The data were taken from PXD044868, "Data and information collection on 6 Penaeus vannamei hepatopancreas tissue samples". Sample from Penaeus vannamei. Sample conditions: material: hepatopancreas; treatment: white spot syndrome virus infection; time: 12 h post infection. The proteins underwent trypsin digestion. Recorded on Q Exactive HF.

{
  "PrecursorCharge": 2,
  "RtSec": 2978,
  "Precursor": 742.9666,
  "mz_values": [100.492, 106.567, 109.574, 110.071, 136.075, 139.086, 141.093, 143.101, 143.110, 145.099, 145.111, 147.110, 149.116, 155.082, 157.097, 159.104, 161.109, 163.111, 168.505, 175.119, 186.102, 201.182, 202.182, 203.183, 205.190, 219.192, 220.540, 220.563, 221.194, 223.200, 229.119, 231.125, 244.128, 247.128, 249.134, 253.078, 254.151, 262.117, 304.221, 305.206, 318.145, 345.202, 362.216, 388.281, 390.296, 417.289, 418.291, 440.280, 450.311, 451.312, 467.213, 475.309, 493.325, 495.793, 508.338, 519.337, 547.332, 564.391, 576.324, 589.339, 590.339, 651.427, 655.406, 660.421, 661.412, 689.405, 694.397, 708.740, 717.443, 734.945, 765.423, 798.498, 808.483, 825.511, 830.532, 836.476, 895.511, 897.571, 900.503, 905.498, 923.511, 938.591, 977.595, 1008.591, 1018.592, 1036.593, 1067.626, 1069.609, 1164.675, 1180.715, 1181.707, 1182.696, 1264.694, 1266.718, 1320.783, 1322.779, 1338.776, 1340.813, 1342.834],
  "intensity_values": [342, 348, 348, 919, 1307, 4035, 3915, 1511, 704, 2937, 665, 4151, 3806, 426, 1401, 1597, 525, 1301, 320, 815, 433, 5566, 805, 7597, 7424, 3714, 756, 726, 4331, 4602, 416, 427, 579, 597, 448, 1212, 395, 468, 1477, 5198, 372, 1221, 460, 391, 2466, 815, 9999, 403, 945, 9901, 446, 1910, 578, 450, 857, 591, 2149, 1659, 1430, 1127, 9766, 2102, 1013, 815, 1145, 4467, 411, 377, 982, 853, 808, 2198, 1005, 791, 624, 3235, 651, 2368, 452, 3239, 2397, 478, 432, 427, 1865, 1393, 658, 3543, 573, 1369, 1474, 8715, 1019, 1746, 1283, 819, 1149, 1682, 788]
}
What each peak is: a(1)+ 390.296; b(1)+ 418.291; y(1)+ 451.312; y(2)+ 508.338; a(2)+ 519.337; b(2)+ 547.332; y(3)+ 655.406; b(3)+ 660.421; b(4)+ 717.443; y(5)-NH3+ 808.483; y(5)+ 825.511; b(5)+ 830.532; y(6)+ 938.591; b(6)+ 977.595; y(7)+ 1067.626
First choice: (itraq8)-IEIGLFGK(itraq8)
Match confidence: very high, 99%
Mods: an iTRAQ 8-plex tag on the N-terminus and an iTRAQ 8-plex tag on K8
Theoretical neutral mass: 1483.9224 Da
Error: -2.5 ppm
Matched intensity: 18%
Bonds covered: 7 of 7
From protein: Peptidyl-prolyl cis-trans isomerase (C7M84_000601, A0A3R7N980)
Protein positions: 73-80
Neutral mass: 1483.919 Da